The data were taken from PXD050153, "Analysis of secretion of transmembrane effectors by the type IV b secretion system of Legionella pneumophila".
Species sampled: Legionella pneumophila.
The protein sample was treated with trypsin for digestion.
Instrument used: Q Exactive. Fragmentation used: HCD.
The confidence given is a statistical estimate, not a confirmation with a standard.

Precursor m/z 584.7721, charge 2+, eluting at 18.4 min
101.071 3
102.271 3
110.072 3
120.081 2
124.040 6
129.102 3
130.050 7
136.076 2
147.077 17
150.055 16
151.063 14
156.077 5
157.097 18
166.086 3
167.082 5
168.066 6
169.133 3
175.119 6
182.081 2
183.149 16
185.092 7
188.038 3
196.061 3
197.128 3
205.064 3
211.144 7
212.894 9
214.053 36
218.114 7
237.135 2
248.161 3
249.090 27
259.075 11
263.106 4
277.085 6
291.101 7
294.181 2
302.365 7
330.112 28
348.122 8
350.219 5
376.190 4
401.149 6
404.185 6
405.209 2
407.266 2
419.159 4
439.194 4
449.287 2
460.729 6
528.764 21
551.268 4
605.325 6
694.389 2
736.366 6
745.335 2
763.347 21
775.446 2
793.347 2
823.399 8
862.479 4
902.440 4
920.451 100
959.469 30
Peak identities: 175.119: y1, 405.209: y3, 605.325: y5, 736.366: y6, 823.399: y7, 920.451: y8, 460.729: y8++, 249.090: b2, 902.440: y8-H2O, 185.092: b2-CH4SO
Best candidate: TM[+15.9949]PSMSITER - 99%
Calculated mass: 1167.5264 Da
Share of listed intensity explained: 30%
Cleavages seen: 6 of 9
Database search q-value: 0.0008
Measured neutral mass: 1167.530 Da